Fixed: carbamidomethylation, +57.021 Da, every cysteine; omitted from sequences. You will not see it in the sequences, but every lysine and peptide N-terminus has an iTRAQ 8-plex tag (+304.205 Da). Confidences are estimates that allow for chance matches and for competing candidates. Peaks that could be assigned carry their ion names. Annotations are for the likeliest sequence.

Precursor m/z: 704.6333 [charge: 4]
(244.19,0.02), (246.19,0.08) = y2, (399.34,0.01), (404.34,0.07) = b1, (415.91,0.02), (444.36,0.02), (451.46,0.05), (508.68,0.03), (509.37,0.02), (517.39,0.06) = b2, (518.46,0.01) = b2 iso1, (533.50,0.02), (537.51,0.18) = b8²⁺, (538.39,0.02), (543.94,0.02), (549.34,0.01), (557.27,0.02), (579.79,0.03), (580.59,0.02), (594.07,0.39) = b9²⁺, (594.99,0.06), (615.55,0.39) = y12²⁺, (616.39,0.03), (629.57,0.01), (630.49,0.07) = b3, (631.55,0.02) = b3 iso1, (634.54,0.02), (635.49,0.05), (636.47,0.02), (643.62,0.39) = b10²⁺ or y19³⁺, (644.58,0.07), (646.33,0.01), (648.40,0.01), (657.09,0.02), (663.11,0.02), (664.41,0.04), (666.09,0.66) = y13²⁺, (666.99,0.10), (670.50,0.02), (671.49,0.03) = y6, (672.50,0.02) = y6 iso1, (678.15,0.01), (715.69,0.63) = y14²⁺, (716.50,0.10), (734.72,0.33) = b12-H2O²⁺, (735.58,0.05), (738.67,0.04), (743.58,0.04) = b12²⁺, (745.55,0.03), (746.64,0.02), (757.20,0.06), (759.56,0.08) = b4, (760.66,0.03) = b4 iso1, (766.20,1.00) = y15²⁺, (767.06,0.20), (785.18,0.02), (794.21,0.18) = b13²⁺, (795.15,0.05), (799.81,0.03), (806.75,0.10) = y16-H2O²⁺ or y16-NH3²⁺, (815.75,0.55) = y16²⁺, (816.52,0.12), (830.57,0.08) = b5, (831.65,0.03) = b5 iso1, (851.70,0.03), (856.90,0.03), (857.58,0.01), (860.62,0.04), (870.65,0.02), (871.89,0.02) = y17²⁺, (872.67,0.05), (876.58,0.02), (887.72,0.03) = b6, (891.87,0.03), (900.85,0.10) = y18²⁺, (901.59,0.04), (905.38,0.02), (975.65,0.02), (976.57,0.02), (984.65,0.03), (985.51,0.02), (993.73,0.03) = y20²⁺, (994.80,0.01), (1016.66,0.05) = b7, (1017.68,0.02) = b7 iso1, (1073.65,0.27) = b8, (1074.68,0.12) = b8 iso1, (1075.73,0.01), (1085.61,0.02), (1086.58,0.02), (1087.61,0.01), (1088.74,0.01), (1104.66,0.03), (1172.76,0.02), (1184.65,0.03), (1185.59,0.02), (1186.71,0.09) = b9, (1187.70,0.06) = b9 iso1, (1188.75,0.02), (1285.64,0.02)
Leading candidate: VLLEAGEGLVTVTPTTGSDGRPDAR
Match probability: 99%
Mods: only the fixed ones
Molecular formula: C113[13C]7H203N34[15N]O42
Calculated monoisotopic mass: 2814.5030 Da
Matched intensity: 74%
Backbone bonds with an ion: 15 of 24
Measured neutral mass: 2814.504 Da

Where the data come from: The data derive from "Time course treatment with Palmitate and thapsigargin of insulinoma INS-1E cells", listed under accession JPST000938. The sample was prepared from Rattus rattus. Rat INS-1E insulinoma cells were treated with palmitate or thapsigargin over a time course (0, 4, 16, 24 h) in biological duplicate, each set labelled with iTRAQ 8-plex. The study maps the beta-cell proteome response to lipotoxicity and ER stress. Conditions of this sample: material: INS-1E insulinoma cells; strain: INS-1E. Protease: trypsin. The peptide ions were fragmented by CID; the mass spectrometer was LTQ Orbitrap Velos. Expect fragment mass errors of up to 0.5 m/z.